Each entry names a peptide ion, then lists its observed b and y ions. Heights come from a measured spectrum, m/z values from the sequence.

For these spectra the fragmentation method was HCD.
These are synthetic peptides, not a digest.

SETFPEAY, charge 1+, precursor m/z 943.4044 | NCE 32
productMz=182.081 ab=15 ann=y1
productMz=217.082 ab=23 ann=b2
productMz=253.118 ab=12 ann=y2
productMz=318.130 ab=34 ann=b3
productMz=382.161 ab=6 ann=y3
productMz=465.198 ab=3 ann=b4
productMz=479.214 ab=100 ann=y4
productMz=562.251 ab=2 ann=b5
productMz=626.282 ab=9 ann=y5
productMz=762.330 ab=2 ann=b7

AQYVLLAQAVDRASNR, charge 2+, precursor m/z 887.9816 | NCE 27
productMz=175.119 ab=27 ann=y1
productMz=200.103 ab=19 ann=b2
productMz=363.166 ab=26 ann=b3
productMz=376.194 ab=4 ann=y3
productMz=447.231 ab=14 ann=y4
productMz=462.235 ab=14 ann=b4
productMz=544.284 ab=5 ann=y10²⁺
productMz=575.319 ab=26 ann=b5
productMz=603.332 ab=100 ann=y5
productMz=657.368 ab=7 ann=y12²⁺
productMz=688.403 ab=18 ann=b6
productMz=706.902 ab=5 ann=y13²⁺
productMz=759.440 ab=16 ann=b7
productMz=788.434 ab=15 ann=y14²⁺
productMz=958.536 ab=15 ann=b9
productMz=1087.560 ab=8 ann=y10
productMz=1172.631 ab=19 ann=b11
productMz=1200.644 ab=5 ann=y11
productMz=1328.732 ab=5 ann=b12
productMz=1600.844 ab=14 ann=b15

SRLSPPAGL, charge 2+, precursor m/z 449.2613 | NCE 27
productMz=132.102 ab=35 ann=y1
productMz=189.123 ab=69 ann=y2
productMz=244.140 ab=3 ann=b2
productMz=271.158 ab=30 ann=b5²⁺
productMz=319.685 ab=26 ann=b6²⁺
productMz=355.203 ab=8 ann=b7²⁺
productMz=357.213 ab=11 ann=y4
productMz=383.714 ab=21 ann=b8²⁺
productMz=444.257 ab=49 ann=b4
productMz=454.266 ab=32 ann=y5
productMz=541.309 ab=6 ann=b5
productMz=709.399 ab=100 ann=b7
productMz=766.421 ab=70 ann=b8

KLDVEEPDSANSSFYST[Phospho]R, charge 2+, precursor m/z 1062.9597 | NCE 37
productMz=175.119 ab=67 ann=y1
productMz=242.186 ab=28 ann=b2
productMz=357.213 ab=100 ann=b3
productMz=456.282 ab=33 ann=b4
productMz=585.324 ab=55 ann=b5
productMz=606.228 ab=15 ann=y4
productMz=714.367 ab=58 ann=b6
productMz=753.297 ab=13 ann=y5
productMz=760.349 ab=18 ann=b14²⁺
productMz=926.447 ab=25 ann=b8
productMz=1084.516 ab=19 ann=b10
productMz=1199.473 ab=25 ann=y10
productMz=1285.591 ab=12 ann=b12
productMz=1411.553 ab=22 ann=y12

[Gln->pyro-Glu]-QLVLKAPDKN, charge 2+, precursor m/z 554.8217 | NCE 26
productMz=133.061 ab=44 ann=y1
productMz=225.123 ab=4 ann=b2
productMz=261.156 ab=33 ann=y2
productMz=324.192 ab=68 ann=b3
productMz=336.687 ab=10 ann=y6²⁺
productMz=376.183 ab=6 ann=y3
productMz=393.229 ab=32 ann=y7²⁺
productMz=437.276 ab=29 ann=b4
productMz=442.764 ab=23 ann=y8²⁺
productMz=473.235 ab=73 ann=y4
productMz=488.795 ab=6 ann=b9²⁺
productMz=499.306 ab=2 ann=y9²⁺
productMz=544.273 ab=100 ann=y5
productMz=565.371 ab=15 ann=b5
productMz=636.408 ab=76 ann=b6
productMz=672.367 ab=70 ann=y6
productMz=733.461 ab=4 ann=b7
productMz=785.452 ab=34 ann=y7
productMz=848.488 ab=50 ann=b8
productMz=884.520 ab=4 ann=y8
productMz=976.583 ab=32 ann=b9

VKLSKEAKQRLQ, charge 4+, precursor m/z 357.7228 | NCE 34
productMz=147.076 ab=31 ann=y1
productMz=228.171 ab=6 ann=b2
productMz=260.160 ab=8 ann=y2
productMz=336.711 ab=10 ann=y5²⁺
productMz=341.255 ab=3 ann=b3
productMz=363.212 ab=2 ann=y9³⁺
productMz=372.230 ab=12 ann=y6²⁺
productMz=400.907 ab=2 ann=y10³⁺
productMz=416.262 ab=28 ann=y3
productMz=436.751 ab=7 ann=y7²⁺
productMz=443.605 ab=2 ann=y11³⁺
productMz=500.799 ab=15 ann=y8²⁺
productMz=544.320 ab=100 ann=y4
productMz=600.857 ab=17 ann=y10²⁺
productMz=672.415 ab=19 ann=y5
productMz=743.452 ab=30 ann=y6
productMz=872.495 ab=23 ann=y7
productMz=1000.590 ab=2 ann=y8
productMz=1087.622 ab=2 ann=y9

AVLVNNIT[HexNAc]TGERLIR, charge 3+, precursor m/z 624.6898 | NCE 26
productMz=171.113 ab=32 ann=b2
productMz=175.119 ab=2 ann=y1
productMz=284.197 ab=29 ann=b3
productMz=383.265 ab=5 ann=b4
productMz=574.817 ab=9 ann=y8²⁺
productMz=631.359 ab=8 ann=y9²⁺
productMz=688.381 ab=17 ann=y10²⁺
productMz=745.402 ab=98 ann=y11²⁺
productMz=794.936 ab=83 ann=y12²⁺
productMz=851.478 ab=100 ann=y13²⁺

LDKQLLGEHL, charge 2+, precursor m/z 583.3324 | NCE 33
productMz=132.102 ab=4 ann=y1
productMz=229.118 ab=16 ann=b2
productMz=269.161 ab=100 ann=y2
productMz=356.224 ab=2 ann=b6²⁺
productMz=357.213 ab=15 ann=b3
productMz=398.203 ab=10 ann=y3
productMz=449.256 ab=3 ann=b8²⁺
productMz=455.225 ab=83 ann=y4
productMz=469.277 ab=51 ann=y8²⁺
productMz=485.272 ab=50 ann=b4
productMz=517.785 ab=21 ann=b9²⁺
productMz=526.790 ab=43 ann=y9²⁺
productMz=568.309 ab=87 ann=y5
productMz=598.356 ab=23 ann=b5
productMz=681.393 ab=98 ann=y6
productMz=711.440 ab=11 ann=b6
productMz=768.461 ab=2 ann=b7
productMz=809.452 ab=47 ann=y7
productMz=897.504 ab=16 ann=b8
productMz=937.547 ab=24 ann=y8
productMz=1034.563 ab=6 ann=b9
productMz=1052.573 ab=19 ann=y9

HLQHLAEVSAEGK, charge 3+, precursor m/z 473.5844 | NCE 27
productMz=147.113 ab=7 ann=y1
productMz=204.134 ab=41 ann=y2
productMz=251.150 ab=15 ann=b2
productMz=258.638 ab=48 ann=b4²⁺
productMz=295.661 ab=2 ann=y6²⁺
productMz=315.180 ab=71 ann=b5²⁺
productMz=333.177 ab=10 ann=y3
productMz=350.698 ab=54 ann=b6²⁺
productMz=379.209 ab=10 ann=b3
productMz=404.214 ab=9 ann=y4
productMz=415.219 ab=65 ann=b7²⁺
productMz=452.243 ab=5 ann=y9²⁺
productMz=464.754 ab=24 ann=b8²⁺
productMz=491.246 ab=43 ann=y5
productMz=508.270 ab=17 ann=b9²⁺
productMz=516.268 ab=100 ann=b4
productMz=520.772 ab=7 ann=y10²⁺
productMz=543.788 ab=5 ann=b10²⁺
productMz=584.801 ab=3 ann=y11²⁺
productMz=590.314 ab=35 ann=y6
productMz=608.309 ab=8 ann=b11²⁺
productMz=629.352 ab=6 ann=b5
productMz=641.344 ab=13 ann=y12²⁺
productMz=700.389 ab=5 ann=b6
productMz=719.357 ab=52 ann=y7
productMz=790.394 ab=83 ann=y8
productMz=829.432 ab=10 ann=b7
productMz=903.478 ab=10 ann=y9
productMz=928.500 ab=4 ann=b8

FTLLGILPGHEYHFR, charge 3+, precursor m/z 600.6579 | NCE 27
productMz=249.123 ab=21 ann=b2
productMz=322.187 ab=2 ann=y2
productMz=362.207 ab=11 ann=b3
productMz=444.709 ab=4 ann=y6²⁺
productMz=459.246 ab=2 ann=y3
productMz=475.292 ab=4 ann=b4
productMz=521.746 ab=77 ann=y8²⁺
productMz=578.288 ab=32 ann=y9²⁺
productMz=622.310 ab=4 ann=y4
productMz=634.830 ab=6 ann=y10²⁺
productMz=663.341 ab=100 ann=y11²⁺
productMz=719.883 ab=60 ann=y12²⁺
productMz=751.352 ab=5 ann=y5
productMz=776.425 ab=49 ann=y13²⁺
productMz=826.949 ab=10 ann=y14²⁺
productMz=888.411 ab=2 ann=y6
productMz=945.433 ab=5 ann=y7
productMz=1042.485 ab=41 ann=y8
productMz=1155.569 ab=5 ann=y9

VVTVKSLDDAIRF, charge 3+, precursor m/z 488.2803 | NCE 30
productMz=166.086 ab=98 ann=y1
productMz=199.144 ab=36 ann=b2
productMz=300.192 ab=3 ann=b3
productMz=322.187 ab=7 ann=y2
productMz=435.271 ab=9 ann=y3
productMz=506.309 ab=19 ann=y4
productMz=532.790 ab=100 ann=y9²⁺
productMz=582.325 ab=17 ann=y10²⁺
productMz=621.336 ab=22 ann=y5
productMz=632.848 ab=98 ann=y11²⁺
productMz=682.383 ab=31 ann=y12²⁺
productMz=736.362 ab=19 ann=y6
productMz=849.446 ab=15 ann=y7
productMz=936.479 ab=58 ann=y8
productMz=1064.573 ab=24 ann=y9

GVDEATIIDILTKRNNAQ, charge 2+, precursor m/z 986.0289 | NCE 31
productMz=272.124 ab=20 ann=b3
productMz=401.167 ab=12 ann=b4
productMz=472.204 ab=12 ann=b5
productMz=573.251 ab=24 ann=b6
productMz=602.300 ab=36 ann=y5
productMz=643.365 ab=12 ann=y11²⁺
productMz=686.336 ab=16 ann=b7
productMz=699.907 ab=8 ann=y12²⁺
productMz=730.395 ab=28 ann=y6
productMz=750.431 ab=12 ann=y13²⁺
productMz=785.949 ab=12 ann=y14²⁺
productMz=799.420 ab=8 ann=b8
productMz=831.443 ab=56 ann=y7
productMz=850.471 ab=8 ann=y15²⁺
productMz=907.984 ab=8 ann=y16²⁺
productMz=914.447 ab=8 ann=b9
productMz=944.527 ab=64 ann=y8
productMz=1057.611 ab=48 ann=y9
productMz=1172.638 ab=88 ann=y10
productMz=1285.722 ab=100 ann=y11
productMz=1398.806 ab=28 ann=y12
productMz=1499.854 ab=28 ann=y13
productMz=1570.891 ab=8 ann=y14

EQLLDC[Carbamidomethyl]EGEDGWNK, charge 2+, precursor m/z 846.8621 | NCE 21
productMz=147.113 ab=8 ann=y1
productMz=258.108 ab=33 ann=b2
productMz=261.156 ab=23 ann=y2
productMz=371.193 ab=31 ann=b3
productMz=447.235 ab=2 ann=y3
productMz=484.277 ab=11 ann=b4
productMz=504.257 ab=15 ann=y4
productMz=599.304 ab=6 ann=b5
productMz=619.283 ab=16 ann=y5
productMz=661.770 ab=13 ann=y11²⁺
productMz=718.312 ab=30 ann=y12²⁺
productMz=748.326 ab=4 ann=y6
productMz=759.334 ab=5 ann=b6
productMz=782.341 ab=5 ann=y13²⁺
productMz=805.348 ab=37 ann=y7
productMz=888.377 ab=3 ann=b7
productMz=934.390 ab=17 ann=y8
productMz=1074.441 ab=3 ann=b9
productMz=1094.421 ab=36 ann=y9
productMz=1189.468 ab=2 ann=b10
productMz=1209.448 ab=100 ann=y10
productMz=1322.532 ab=47 ann=y11
productMz=1432.568 ab=4 ann=b12
productMz=1435.616 ab=36 ann=y12

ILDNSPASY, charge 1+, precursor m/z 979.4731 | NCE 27
productMz=182.081 ab=2 ann=y1
productMz=227.175 ab=5 ann=b2
productMz=269.113 ab=11 ann=y2
productMz=340.150 ab=3 ann=y3
productMz=342.202 ab=5 ann=b3
productMz=437.203 ab=100 ann=y4
productMz=456.245 ab=4 ann=b4
productMz=524.235 ab=16 ann=y5
productMz=543.277 ab=24 ann=b5
productMz=638.278 ab=2 ann=y6
productMz=640.330 ab=2 ann=b6
productMz=711.367 ab=6 ann=b7
productMz=753.305 ab=2 ann=y7
productMz=798.399 ab=5 ann=b8
productMz=866.389 ab=2 ann=y8